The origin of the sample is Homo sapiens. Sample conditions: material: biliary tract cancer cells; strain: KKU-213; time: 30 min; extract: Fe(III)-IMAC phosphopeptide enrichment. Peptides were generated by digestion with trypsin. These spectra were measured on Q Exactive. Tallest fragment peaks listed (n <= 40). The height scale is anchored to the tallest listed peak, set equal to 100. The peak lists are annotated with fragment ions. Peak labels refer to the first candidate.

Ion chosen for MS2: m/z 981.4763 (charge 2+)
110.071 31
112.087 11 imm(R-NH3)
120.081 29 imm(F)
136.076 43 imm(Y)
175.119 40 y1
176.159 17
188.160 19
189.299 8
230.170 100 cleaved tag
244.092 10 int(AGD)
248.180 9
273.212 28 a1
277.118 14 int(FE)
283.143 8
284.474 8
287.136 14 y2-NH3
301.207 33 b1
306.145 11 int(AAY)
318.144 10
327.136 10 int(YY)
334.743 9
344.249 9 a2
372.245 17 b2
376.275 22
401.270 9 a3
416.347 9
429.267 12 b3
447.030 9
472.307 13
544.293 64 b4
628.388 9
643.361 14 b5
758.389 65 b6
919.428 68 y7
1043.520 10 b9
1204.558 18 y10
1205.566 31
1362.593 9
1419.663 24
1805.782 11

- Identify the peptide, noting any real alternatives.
  (+229.16)-AAGDVDIGDAAYYFER - confident

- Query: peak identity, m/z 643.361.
  The ion at m/z 643.361 is b5, corresponding to the first 5 residues (AAGDV), charge 1+.

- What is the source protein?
  Tumor-associated calcium signal transducer 2 (TACSTD2, P09758), residues 213 to 228.